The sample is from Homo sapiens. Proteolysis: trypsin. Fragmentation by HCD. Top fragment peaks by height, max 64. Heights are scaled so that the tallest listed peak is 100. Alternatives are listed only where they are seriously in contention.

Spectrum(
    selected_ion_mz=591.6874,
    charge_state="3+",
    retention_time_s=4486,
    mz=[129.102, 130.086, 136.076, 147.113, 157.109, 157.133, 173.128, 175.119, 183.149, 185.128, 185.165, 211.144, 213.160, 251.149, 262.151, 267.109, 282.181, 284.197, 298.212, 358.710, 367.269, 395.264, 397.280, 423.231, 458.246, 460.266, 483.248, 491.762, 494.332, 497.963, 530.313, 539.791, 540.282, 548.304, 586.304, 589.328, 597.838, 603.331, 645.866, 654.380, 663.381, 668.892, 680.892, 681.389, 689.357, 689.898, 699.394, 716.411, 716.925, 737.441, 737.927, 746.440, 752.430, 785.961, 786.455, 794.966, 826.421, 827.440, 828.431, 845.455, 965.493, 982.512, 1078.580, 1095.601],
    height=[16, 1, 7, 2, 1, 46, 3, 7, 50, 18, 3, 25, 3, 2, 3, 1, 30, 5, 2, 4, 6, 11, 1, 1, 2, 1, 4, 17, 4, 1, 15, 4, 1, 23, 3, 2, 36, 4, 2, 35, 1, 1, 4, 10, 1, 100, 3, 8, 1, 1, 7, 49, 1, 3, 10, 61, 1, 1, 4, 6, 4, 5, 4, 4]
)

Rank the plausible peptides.
ALPLALVLHELGAGRSR, probability 99%

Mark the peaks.
y13^2 = 689.898 | y15^2 = 794.966 | internal LP-CO = 183.149 | y14^2 = 746.440 | a2 = 157.133 | y11^2 = 597.838 | y12^2 = 654.380 | b3 = 282.181 | internal LP = 211.144 | y10^2 = 548.304 | b2 = 185.128 | y9^2 = 491.762 | y15^3 = 530.313 | b4 = 395.264 | y13-NH3^2 = 681.389 | y15-NH3^2 = 786.455 | y7 = 716.411 | y1 = 175.119 | y14-NH3^2 = 737.927 | a4 = 367.269 | y8 = 845.455 | internal ALV = 284.197 | y9 = 982.512 | y6 = 603.331 | y9-NH3 = 965.493 | y8-NH3 = 828.431 | y9-NH3^2 = 483.248 | y10-NH3^2 = 539.791 | internal PLALV = 494.332 | y10 = 1095.601 | y10-NH3 = 1078.580 | y7^2 = 358.710 | y13-H2O^2 = 680.892 | internal LV-CO = 185.165 | y15-H2O^2 = 785.961 | y7-NH3 = 699.394 | y2 = 262.151 | y6-NH3 = 586.304 | internal LV = 213.160 | y12-NH3^2 = 645.866 | y4-NH3 = 458.246 | internal LH = 251.149 | y11-NH3^2 = 589.328 | internal LAL = 298.212 | internal HE = 267.109 | y14^3 = 497.963 | y1-H2O = 157.109 | internal LALV = 397.280 | y14-H2O^2 = 737.441 | y8^2 = 423.231 | y8-H2O = 827.440